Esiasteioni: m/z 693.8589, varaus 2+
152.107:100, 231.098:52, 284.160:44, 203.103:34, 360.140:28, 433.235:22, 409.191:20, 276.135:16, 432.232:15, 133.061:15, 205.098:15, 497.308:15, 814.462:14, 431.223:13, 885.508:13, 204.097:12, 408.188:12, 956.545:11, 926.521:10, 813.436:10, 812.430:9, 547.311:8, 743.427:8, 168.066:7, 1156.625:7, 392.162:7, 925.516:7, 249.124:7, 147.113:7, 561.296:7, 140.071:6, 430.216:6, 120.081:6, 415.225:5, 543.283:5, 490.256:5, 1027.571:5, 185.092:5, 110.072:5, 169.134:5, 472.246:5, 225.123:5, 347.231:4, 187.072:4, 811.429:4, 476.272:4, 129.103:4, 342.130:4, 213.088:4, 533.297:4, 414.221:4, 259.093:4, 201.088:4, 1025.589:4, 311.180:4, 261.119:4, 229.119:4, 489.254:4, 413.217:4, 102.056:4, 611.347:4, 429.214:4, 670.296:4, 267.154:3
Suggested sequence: TEEAAAAK(+68.03)AETVK (99%)
Modifications: crotonylation on K8; Formula: C59H99N15O23; Monoisotopic mass: 1385.7038 Da; Error: -0.4 ppm; Cleavages seen: 10 of 12; Measured neutral mass: 1385.703 Da; Stretches of unproven order: T1-E2, T11-V12
Matched peaks:
b2: 231.10
a2: 203.10
b3: 360.14
y7: 814.46
y8: 885.51
y9: 956.55
y5: 547.31
y6: 743.43
y11: 1156.63
y1: 147.11
y10: 1027.57
y3: 347.23
y4: 476.27
y1-H2O: 129.10
b3-H2O: 342.13
b2-H2O: 213.09
E immonium: 102.06

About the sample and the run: Biological source: Escherichia coli. The peptides come from proteins digested with trypsin. Acquisition details: instrument Q Exactive, fragmentation HCD.